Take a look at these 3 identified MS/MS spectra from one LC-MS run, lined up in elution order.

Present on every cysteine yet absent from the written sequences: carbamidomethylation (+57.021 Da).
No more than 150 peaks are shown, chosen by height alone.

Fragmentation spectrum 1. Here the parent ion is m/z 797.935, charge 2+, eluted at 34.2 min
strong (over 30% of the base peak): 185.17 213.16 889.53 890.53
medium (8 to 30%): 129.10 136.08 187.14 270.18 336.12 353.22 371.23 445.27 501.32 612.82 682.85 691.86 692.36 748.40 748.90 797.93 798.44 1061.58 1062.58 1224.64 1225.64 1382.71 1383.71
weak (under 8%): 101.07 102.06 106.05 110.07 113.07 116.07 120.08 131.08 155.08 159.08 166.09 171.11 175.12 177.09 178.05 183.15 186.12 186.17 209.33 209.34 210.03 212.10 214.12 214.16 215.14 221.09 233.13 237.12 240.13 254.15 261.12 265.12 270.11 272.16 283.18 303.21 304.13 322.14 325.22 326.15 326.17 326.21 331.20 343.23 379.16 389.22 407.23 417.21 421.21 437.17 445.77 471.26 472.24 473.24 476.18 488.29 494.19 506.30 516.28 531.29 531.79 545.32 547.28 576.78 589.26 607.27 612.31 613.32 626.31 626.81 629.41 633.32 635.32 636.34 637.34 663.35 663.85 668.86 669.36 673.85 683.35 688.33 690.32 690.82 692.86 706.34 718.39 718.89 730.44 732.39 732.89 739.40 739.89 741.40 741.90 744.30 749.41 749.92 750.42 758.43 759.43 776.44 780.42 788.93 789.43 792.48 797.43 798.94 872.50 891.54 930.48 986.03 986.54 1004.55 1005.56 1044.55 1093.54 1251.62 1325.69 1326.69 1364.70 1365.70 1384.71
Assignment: VLGTYGDPYKRNVL
Confidence in the match: near certain
Chemical formula: C73H115N19O21
Monoisotopic mass: 1593.8515 Da
Neutral mass: 1593.855 Da
Peak assignments: 889.53 y7, 185.17 a2, 890.53 y7 isotope, 213.16 b2, 797.93 prec++, 798.44 prec++ isotope, 691.86 y12++, 1382.71 y12, 1061.58 y9, 136.08 imm. Y, 692.36 y12++ isotope, 1224.64 y10, 1383.71 y12 isotope, 748.40 y13++, 270.18 b3, 612.82 y10++, 445.27 y7++, 501.32 y4, 748.90 y13++ isotope, 1062.58 y9 isotope, 336.12 YGD internal, 1225.64 y10 isotope, 353.22 b4-H2O, 371.23 b4, 682.85 b12++, 304.13 GTY-H2O internal, 663.35 y11++, 159.08 GT internal, 683.35 b12++ isotope, 613.32 y10++ isotope, 629.41 y5, 872.50 y7-NH3, 758.43 PYKRNV internal, 798.94 prec++ 2nd isotope, 272.16 LGT internal, 1004.55 y8, 237.12 TY-CO internal, 254.15 LGT-H2O internal, 663.85 y11++ isotope, 389.22 PYK internal, 789.43 prec-H2O++ isotope, 531.29 y9++, 706.34 b7, 788.93 prec-H2O++, 445.77 y7++ isotope, 732.39 b13++, 186.17 a2 isotope, 265.12 TY internal, 1325.69 y11, 739.40 y13-H2O++, 891.54 y7 2nd isotope, 792.48 y6, 322.14 GTY internal, 688.33 b7-H2O, 732.89 b13++ isotope, 437.17 TYGD internal, 1365.70 b12 isotope, 986.54 y8-H2O, 749.41 y13++ 2nd isotope, 186.12 NV-CO internal, 516.28 b5-H2O, 343.23 a4, 739.89 y13-H2O++ isotope, 1364.70 b12, 692.86 y12++ 2nd isotope, 1326.69 y11 isotope, 545.32 PYKR internal, 214.16 b2 isotope, 131.08 GT-CO internal, 171.11 LG internal, 1384.71 y12 2nd isotope, 531.79 y9++ isotope, 221.09 YG internal, 759.43 PYKRNV internal isotope, 214.12 NV internal, 261.12 PY internal, 1005.56 y8 isotope, 270.11 GDP internal, 233.13 PY-CO internal, 1044.55 y9-NH3, 379.16 GTYG internal, 673.85 b12-H2O++

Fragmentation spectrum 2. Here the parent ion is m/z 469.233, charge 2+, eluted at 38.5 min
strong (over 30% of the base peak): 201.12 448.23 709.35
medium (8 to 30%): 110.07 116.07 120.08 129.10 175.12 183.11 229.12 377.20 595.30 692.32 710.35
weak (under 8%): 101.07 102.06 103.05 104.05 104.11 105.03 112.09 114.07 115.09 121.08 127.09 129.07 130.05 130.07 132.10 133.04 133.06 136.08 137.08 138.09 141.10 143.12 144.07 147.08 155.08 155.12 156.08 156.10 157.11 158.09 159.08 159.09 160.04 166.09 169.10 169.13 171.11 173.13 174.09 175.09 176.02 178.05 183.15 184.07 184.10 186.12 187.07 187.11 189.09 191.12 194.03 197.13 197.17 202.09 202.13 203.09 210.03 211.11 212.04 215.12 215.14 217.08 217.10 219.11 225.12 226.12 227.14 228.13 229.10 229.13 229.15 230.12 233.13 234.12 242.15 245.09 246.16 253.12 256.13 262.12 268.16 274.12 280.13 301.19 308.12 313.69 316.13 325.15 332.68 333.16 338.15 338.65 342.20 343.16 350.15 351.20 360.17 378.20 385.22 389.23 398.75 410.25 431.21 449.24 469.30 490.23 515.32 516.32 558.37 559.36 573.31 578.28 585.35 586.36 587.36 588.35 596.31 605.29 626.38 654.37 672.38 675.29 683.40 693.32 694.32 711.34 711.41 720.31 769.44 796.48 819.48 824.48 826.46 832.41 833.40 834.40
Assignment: DLNFAMAR
Confidence in the match: near certain
Chemical formula: C40H64N12O12S
Monoisotopic mass: 936.4487 Da
Neutral mass: 936.451 Da
Peak assignments: 201.12 a2, 709.35 y6, 448.23 y4, 120.08 imm. F, 595.30 y5, 175.12 y1, 377.20 y3, 229.12 b2, 710.35 y6 isotope, 234.12 NF-CO internal, 202.13 a2 isotope, 229.13 y2-NH3, 333.16 NFA internal, 246.16 y2, 262.12 NF internal, 360.17 y3-NH3, 343.16 b3, 596.31 y5 isotope, 449.24 y4 isotope, 158.09 y1-NH3, 104.05 imm. M, 203.09 AM internal, 431.21 y4-NH3, 121.08 imm. F isotope, 228.13 LN internal, 219.11 FA internal, 112.09 imm. R-NH3, 175.09 AM-CO internal, 378.20 y3 isotope, 211.11 b2-H2O, 274.12 AMA internal, 157.11 y1-H2O, 325.15 b3-H2O, 191.12 FA-CO internal, 350.15 FAM internal, 578.28 y5-NH3, 230.12 b2 isotope, 490.23 b4

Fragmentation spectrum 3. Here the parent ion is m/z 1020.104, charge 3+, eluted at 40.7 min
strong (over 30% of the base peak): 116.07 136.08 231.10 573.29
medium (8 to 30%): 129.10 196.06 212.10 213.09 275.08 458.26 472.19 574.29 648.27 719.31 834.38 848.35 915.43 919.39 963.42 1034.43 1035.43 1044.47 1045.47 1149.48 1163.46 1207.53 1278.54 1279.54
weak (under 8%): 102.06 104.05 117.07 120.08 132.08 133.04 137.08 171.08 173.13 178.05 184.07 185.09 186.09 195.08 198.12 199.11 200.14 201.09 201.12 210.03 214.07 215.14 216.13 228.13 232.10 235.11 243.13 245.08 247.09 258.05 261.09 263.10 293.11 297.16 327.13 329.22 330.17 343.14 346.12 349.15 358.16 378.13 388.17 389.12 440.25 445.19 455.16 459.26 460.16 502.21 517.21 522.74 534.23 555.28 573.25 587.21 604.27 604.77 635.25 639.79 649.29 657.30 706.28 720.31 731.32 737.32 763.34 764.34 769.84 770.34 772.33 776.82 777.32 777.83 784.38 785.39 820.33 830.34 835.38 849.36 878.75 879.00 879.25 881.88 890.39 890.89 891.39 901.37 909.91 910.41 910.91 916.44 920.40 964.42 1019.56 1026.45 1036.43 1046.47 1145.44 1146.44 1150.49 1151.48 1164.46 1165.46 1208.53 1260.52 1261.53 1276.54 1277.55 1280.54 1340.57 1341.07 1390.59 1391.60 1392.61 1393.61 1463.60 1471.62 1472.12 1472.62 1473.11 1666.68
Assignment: KSLEDPNMEYANCNLEDAEANRDFDP as its M+1 isotope
Confidence in the match: near certain
Chemical formula: C126H189N35O50S2
Monoisotopic mass: 3056.2764 Da
Neutral mass: 3057.290 Da (M+1 peak)
Peak assignments: 116.07 y1, 573.29 b5, 231.10 y2, 136.08 imm. Y, 1044.47 b9, 275.08 NC internal, 834.38 y7, 1149.48 y10, 212.10 PN internal, 213.09 y2-H2O, 458.26 b4, 963.42 y8, 574.29 b5 isotope, 1045.47 b9 isotope, 915.43 b8, 1207.53 b10, 472.19 PNME internal, 784.38 b7, 133.04 imm. C(cam), 763.34 y6, 1150.49 y10 isotope, 120.08 imm. F, 1392.61 b12, 102.06 imm. E, 343.14 PNM internal, 201.12 SL internal, 555.28 b5-H2O, 104.05 imm. M, 1208.53 b10 isotope, 776.82 b13++, 389.12 NCN internal, 835.38 y7 isotope, 1391.60 y12, 235.11 YA internal, 649.29 y5, 534.23 RDFD internal, 186.09 AN internal, 1472.12 b25++ isotope, 1472.62 b25++ 2nd isotope, 117.07 y1 isotope, 445.19 SLED internal, 200.14 NL-CO internal, 388.17 CNL internal, 440.25 b4-H2O, 964.42 y8 isotope, 777.32 b13++ isotope, 890.89 b15++ isotope, 199.11 b2-NH3, 173.13 SL-CO internal, 358.16 LED internal, 228.13 NL internal, 502.21 NCNL internal, 1393.61 b12 isotope, 890.39 b15++, 522.74 b9++, 349.15 YAN internal, 232.10 y2 isotope, 243.13 LE internal, 764.34 y6 isotope, 329.22 b3, 785.39 b7 isotope, 137.08 imm. Y isotope, 604.27 b10++, 216.13 b2, 635.25 PNMEY internal, 198.12 b2-H2O, 1260.52 y11-H2O, 1471.62 b25++, 263.10 DF internal, 261.09 ME internal, 1341.07 b23++ isotope, 327.13 DPN internal, 245.08 ED internal, 1046.47 b9 2nd isotope, 378.13 DFD internal, 1261.53 y11-H2O isotope, 215.14 LE-CO internal, 604.77 b10++ isotope, 639.79 b11++, 517.21 CNLE internal, 1151.48 y10 2nd isotope, 346.12 ANC internal, 881.88 b15-NH3++, 777.83 b13++ 2nd isotope, 891.39 b15++ 2nd isotope, 1473.11 b25++ 3rd isotope, 460.16 ANCN internal, 706.28 PNMEYA internal, 247.09 NC-CO internal, 330.17 SLE internal, 201.09 AE internal, 293.11 EY internal, 459.26 b4 isotope, 1026.45 b9-H2O, 1666.68 b14, 1340.57 b23++

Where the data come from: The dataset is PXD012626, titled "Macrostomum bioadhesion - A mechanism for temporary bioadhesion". Organism: Macrostomum lignano. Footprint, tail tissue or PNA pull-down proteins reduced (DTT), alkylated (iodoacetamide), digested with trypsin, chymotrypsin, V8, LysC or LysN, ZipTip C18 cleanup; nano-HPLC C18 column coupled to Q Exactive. Recorded for this sample: strain: DV1; material: tail tissue; extract: deglycosylated. Digested with Lys-N. Mass spectrometer Q Exactive, fragmentation HCD.